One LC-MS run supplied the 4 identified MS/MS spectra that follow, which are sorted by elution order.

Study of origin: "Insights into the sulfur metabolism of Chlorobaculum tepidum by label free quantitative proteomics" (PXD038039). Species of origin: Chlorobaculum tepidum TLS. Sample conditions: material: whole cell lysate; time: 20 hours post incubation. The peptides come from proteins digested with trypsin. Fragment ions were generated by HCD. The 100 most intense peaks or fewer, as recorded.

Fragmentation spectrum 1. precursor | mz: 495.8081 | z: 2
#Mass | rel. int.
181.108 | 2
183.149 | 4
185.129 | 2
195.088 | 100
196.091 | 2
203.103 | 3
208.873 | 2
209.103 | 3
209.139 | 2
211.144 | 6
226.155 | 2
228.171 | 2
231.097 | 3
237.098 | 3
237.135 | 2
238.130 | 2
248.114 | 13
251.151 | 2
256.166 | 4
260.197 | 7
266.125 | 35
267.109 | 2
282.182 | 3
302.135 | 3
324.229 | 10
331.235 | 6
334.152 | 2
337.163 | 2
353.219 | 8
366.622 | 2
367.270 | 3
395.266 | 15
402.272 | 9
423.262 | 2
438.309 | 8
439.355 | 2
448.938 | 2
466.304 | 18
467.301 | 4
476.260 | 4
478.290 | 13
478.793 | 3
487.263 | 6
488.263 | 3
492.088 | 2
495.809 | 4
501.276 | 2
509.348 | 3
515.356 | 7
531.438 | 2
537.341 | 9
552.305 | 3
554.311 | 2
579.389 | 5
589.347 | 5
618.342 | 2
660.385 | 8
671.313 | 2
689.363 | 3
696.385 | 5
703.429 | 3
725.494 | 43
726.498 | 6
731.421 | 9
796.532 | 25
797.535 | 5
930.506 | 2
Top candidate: GHAPLLAALK (confidence 0.99)
Source protein: ATP synthase epsilon chain (atpC, Q8KAC8) | Residues: 41-50 | Residues the ladder does not order: P4-L5, L9-K10
Ion assignments:
- internal HA-CO, 181.11
- internal PL-CO, 183.15
- internal LA, 185.13
- b2, 195.09
- b2 isotope, 196.09
- internal HA, 209.10
- internal PL, 211.14
- a3, 238.13
- b3-H2O, 248.11
- internal LAA, 256.17
- y2, 260.20
- b3, 266.13
- internal APL, 282.18
- internal PLL, 324.23
- y3, 331.24
- internal APLL, 395.27
- y4, 402.27
- internal PLLAA, 466.30
- y9++, 467.30
- b5, 476.26
- parent++, 495.81
- y5, 515.36
- internal PLLAAL, 579.39
- b6, 589.35
- b7, 660.39
- a8, 703.43
- y7, 725.49
- y7 isotope, 726.50
- b8, 731.42
- y8, 796.53
- y8 isotope, 797.54
Likely co-fragmented peptide: GPVTEALQHEYLK (3+, m/z 495.60): y3 423.26, y4 552.31, y5 689.36, y7 930.51

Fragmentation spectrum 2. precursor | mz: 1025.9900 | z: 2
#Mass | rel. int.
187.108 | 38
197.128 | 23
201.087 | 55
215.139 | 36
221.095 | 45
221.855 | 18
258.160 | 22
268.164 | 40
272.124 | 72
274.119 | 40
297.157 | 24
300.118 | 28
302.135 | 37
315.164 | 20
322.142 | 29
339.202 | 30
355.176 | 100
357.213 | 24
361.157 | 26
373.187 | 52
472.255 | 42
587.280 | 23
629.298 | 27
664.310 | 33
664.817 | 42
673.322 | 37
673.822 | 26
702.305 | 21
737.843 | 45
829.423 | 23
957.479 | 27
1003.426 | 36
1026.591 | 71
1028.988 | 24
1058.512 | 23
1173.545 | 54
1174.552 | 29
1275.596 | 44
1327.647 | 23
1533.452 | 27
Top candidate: VSWVDNKGASETAEAAITAM (confidence 0.99)
Source protein: Sulfur oxidation protein SoxZ (soxZ, Q8KDM8) | Residues: 82-101 | Residues the ladder does not order: V1-S2, N6-K7, G8-A9, S10-E11, T12-A13, A15-I17, A19-M20
Ion assignments:
- b2, 187.11
- internal IT-H2O, 197.13
- internal AE, 201.09
- internal IT, 215.14
- y2, 221.10
- internal AEA, 272.12
- internal SW, 274.12
- internal ETA, 302.14
- y3, 322.14
- b3-H2O, 355.18
- internal AAIT, 357.21
- b3, 373.19
- b4, 472.26
- b5, 587.28
- b13-H2O++, 664.31
- b13-H2O++ isotope, 664.82
- b13++, 673.32
- b13++ isotope, 673.82
- b14++, 737.84
- b7, 829.42
- b9, 957.48
- b11, 1173.55
- b11 isotope, 1174.55

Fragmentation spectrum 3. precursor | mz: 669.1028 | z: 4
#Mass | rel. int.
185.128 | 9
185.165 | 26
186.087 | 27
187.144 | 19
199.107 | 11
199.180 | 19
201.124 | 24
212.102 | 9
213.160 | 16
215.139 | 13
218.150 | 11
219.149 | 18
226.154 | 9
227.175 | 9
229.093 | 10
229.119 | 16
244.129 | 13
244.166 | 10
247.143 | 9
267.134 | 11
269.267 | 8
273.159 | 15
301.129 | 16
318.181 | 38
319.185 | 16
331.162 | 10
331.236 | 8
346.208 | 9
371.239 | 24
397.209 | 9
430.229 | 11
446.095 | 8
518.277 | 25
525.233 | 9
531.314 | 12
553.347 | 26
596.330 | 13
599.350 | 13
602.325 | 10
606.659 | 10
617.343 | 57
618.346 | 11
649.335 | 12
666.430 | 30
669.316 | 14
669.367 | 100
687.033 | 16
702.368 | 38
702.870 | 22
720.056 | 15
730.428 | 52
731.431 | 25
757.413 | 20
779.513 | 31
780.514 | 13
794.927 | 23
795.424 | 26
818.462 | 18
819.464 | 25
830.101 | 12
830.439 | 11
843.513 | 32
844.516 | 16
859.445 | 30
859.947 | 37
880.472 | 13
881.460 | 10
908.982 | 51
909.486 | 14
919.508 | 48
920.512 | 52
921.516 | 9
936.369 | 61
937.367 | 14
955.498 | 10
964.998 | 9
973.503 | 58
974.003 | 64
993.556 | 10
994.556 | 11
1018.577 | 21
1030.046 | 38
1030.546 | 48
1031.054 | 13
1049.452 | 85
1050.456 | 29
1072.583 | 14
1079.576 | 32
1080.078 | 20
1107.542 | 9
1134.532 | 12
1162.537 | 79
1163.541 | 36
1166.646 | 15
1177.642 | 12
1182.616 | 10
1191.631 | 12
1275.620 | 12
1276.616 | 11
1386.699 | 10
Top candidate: NASSGVVIEVEGKPDALDRFETALR (confidence 0.90)
Source protein: Carbamoyltransferase (hypF, Q8KBJ0) | Residues: 51-75 | Residues the ladder does not order: N1-A2, S3-V6, G12-K13, P14-D15, A16-R25
Ion assignments:
- b2, 186.09
- internal SGV, 244.13
- internal SSGV, 331.16
- internal PDAL, 397.21
- y10++, 596.33
- y17+++, 649.34
- y18+++, 687.03
- y12++, 702.37
- y12++ isotope, 702.87
- y19+++, 720.06
- y13-H2O++, 757.41
- y14++, 794.93
- y14++ isotope, 795.42
- y23+++, 830.10
- y23+++ isotope, 830.44
- y15++, 859.45
- y15++ isotope, 859.95
- y16++, 908.98
- y16++ isotope, 909.49
- y17-NH3++, 965.00
- y17++, 973.50
- y17++ isotope, 974.00
- y18++, 1030.05
- y18++ isotope, 1030.55
- y18++ 2nd isotope, 1031.05
- y19++, 1079.58
- y19++ isotope, 1080.08
- y12-NH3, 1386.70
Likely co-fragmented peptide: GLFVTSSIAEIAK (2+, m/z 668.38): y2 218.15, b3 318.18, y3 331.24, y5 531.31, y7 731.43, y8 818.46, y9 919.51, y10 1018.58

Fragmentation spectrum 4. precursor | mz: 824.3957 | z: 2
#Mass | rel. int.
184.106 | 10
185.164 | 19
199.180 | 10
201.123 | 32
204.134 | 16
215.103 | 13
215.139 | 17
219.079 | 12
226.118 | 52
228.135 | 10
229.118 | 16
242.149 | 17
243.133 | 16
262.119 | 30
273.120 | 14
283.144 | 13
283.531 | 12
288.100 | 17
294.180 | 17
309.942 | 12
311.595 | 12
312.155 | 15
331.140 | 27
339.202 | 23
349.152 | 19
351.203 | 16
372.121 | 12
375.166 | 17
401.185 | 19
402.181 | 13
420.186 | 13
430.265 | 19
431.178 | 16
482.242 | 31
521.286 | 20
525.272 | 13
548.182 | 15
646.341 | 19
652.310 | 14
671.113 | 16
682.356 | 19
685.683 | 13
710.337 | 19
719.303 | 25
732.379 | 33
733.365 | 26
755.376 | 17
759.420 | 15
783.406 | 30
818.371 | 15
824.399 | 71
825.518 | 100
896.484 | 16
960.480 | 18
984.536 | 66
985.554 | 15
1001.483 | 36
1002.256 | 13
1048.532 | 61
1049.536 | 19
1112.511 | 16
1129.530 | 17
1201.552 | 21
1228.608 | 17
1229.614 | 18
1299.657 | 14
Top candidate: FNSAVQSMTSLMGFK (confidence 0.99)
Source protein: Glycosyl transferase (CT0919, Q8KDX5) | Residues: 259-273 | Residues the ladder does not order: F1-N2, S7-M8, S10-L11, F14-K15
Ion assignments:
- b2, 262.12
- internal NSA, 273.12
- y2, 294.18
- b3-H2O, 331.14
- b3, 349.15
- y3, 351.20
- b4-H2O, 402.18
- b4, 420.19
- y4, 482.24
- y6, 682.36
- y7, 783.41
- parent++, 824.40
- y9, 1001.48
- y10-NH3, 1112.51
- y10, 1129.53
- y11, 1228.61
- y11 isotope, 1229.61
- y12, 1299.66